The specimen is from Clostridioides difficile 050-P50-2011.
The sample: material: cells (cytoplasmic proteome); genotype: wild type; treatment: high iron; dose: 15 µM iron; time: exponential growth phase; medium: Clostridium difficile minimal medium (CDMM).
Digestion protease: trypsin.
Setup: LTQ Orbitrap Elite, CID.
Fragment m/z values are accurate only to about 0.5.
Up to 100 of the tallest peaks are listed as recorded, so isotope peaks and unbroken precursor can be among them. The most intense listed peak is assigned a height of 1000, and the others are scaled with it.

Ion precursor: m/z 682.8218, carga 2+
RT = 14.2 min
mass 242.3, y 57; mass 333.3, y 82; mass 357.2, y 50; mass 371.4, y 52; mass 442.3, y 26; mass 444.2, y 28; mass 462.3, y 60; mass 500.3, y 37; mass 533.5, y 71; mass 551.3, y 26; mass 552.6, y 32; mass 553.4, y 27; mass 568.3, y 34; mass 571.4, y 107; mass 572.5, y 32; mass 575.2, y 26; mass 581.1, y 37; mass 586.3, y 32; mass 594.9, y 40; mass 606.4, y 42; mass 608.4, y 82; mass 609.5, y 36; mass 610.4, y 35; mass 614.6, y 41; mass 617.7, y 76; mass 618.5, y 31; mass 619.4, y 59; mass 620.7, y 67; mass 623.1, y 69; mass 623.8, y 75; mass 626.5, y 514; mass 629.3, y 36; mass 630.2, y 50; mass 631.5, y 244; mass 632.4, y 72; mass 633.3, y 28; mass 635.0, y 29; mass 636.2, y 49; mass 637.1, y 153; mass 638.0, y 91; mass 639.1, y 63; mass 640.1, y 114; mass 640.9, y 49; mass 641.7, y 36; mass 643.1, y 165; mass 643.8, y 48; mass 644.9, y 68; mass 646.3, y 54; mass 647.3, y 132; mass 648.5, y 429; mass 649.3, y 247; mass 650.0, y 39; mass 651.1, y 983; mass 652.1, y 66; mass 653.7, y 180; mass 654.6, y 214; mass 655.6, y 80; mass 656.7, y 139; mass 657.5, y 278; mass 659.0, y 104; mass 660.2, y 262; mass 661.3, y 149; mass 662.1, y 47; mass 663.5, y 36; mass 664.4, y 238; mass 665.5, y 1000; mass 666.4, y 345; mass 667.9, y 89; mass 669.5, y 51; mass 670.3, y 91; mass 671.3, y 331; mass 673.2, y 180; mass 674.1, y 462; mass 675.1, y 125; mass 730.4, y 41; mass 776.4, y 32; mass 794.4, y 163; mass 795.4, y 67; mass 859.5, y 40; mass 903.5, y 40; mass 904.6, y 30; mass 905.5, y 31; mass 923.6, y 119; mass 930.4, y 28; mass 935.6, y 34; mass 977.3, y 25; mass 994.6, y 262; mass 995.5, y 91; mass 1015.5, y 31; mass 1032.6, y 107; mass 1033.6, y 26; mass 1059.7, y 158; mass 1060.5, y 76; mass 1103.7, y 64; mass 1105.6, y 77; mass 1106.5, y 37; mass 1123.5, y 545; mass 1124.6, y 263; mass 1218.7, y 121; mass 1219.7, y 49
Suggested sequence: IKEAEM[+15.9949]NAEADK
Assignment confidence: 0.99
Other possibilities: none
Mods: oxidation on M6; Elemental formula: C55H93N15O23S; Theoretical neutral mass: 1363.6289 Da; Mass error: +0.1 ppm; Matched intensity: 30%; Backbone bonds with an ion: 11 of 11; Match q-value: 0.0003; Protein match: Chaperone protein DnaK (dnaK, Q182E8); Residues: 488-499; Organism: Clostridioides difficile; Order not fixed by the main ion series: none
Fragment matches: b2 at 242.3, y3 at 333.3, b3 at 371.4, b4 at 442.3, y4 at 462.3, y5 at 533.5, b5 at 571.4, b5+i at 572.5, y11^2 at 626.5, y6 at 647.3, parent-H2O^2 at 674.1, y7-H2O at 776.4, y7 at 794.4, y7+i at 795.4, b8 at 903.5, b8+i at 904.6, y8-H2O at 905.5, y8 at 923.6, y9 at 994.6, y9+i at 995.5, b9-NH3 at 1015.5, b9 at 1032.6, b9+i at 1033.6, b10 at 1103.7, y10-H2O at 1105.6, y10 at 1123.5, y10+i at 1124.6, b11 at 1218.7, b11+i at 1219.7